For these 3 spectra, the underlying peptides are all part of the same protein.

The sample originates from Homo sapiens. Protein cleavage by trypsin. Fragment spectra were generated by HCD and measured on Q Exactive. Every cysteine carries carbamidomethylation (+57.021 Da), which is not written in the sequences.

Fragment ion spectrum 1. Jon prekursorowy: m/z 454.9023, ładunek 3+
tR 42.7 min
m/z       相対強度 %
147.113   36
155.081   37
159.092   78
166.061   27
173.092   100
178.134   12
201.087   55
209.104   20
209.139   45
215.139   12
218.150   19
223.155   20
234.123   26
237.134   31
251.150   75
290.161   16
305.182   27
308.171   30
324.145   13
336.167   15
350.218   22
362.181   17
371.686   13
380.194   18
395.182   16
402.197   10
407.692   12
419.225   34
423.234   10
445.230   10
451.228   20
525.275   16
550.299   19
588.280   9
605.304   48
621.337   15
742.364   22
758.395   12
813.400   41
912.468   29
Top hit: AELHVAHWNSAK, probability 99%
Labelled peaks:
y1: 147.113
y2: 218.150
y3: 305.182
y4: 419.225
y5: 605.304
y6: 742.364
y6 2+: 371.686
y7: 813.400
y8: 912.468
b2: 201.087
b4: 451.228
b5: 550.299
b6: 621.337
b7: 758.395
y4-NH3: 402.197
y5-NH3: 588.280
a2: 173.092
a4: 423.234
int(AH): 209.104
int(HV-CO): 209.139
int(LH-CO): 223.155
int(HV): 237.134
int(LH): 251.150
int(HVA): 308.171
int(HW): 324.145
int(LHV): 350.218
int(ELH-H2O): 362.181
int(ELH): 380.194
int(AHW): 395.182
int(HVAH): 445.230
imm(W): 159.092

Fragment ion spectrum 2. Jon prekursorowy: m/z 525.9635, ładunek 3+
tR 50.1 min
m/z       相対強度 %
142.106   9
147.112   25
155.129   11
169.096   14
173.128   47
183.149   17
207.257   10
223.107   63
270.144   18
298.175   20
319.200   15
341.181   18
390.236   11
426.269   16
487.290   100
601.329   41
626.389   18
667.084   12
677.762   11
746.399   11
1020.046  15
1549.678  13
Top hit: SLKPISVSYNPATAK, probability 99%
Labelled peaks:
y1: 147.112
y3: 319.200
y4: 390.236
y5: 487.290
y6: 601.329
b4: 426.269
b6: 626.389
a2: 173.128
int(PA): 169.096
int(PAT): 270.144
int(PIS): 298.175
int(PATA): 341.181

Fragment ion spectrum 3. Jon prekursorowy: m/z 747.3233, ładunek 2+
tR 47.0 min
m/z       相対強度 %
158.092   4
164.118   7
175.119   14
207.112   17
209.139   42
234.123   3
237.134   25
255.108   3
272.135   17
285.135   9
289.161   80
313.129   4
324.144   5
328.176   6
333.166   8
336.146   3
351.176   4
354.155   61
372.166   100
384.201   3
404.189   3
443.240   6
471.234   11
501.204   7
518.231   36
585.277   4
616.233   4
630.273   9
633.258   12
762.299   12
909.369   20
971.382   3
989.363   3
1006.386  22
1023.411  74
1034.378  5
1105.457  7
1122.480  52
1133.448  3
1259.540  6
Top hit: SFHVNFEDNDNR, probability 99%
Labelled peaks:
y1: 175.119
y2: 289.161
y3: 404.189
y4: 518.231
y5: 633.258
y6: 762.299
y7: 909.369
y8: 1023.411
y9: 1122.480
y10: 1259.540
y10 2+: 630.273
b3: 372.166
b4: 471.234
b5: 585.277
y1-NH3: 158.092
y2-NH3: 272.135
y4-NH3: 501.204
y5-NH3: 616.233
y8-NH3: 1006.386
y9-NH3: 1105.457
b3-H2O: 354.155
a2: 207.112
a4: 443.240
int(HV-CO): 209.139
int(HV): 237.134
int(FH): 285.135
int(HVN): 351.176
int(FHV): 384.201

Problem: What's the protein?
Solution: Carbonic anhydrase 1 (CA1, P00915).

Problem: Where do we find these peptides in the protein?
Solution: SLKPISVSYNPATAK (44-58), SFHVNFEDNDNR (66-77), AELHVAHWNSAK (117-128).

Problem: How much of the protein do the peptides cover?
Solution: Together they cover 39 out of 261 residues (15%).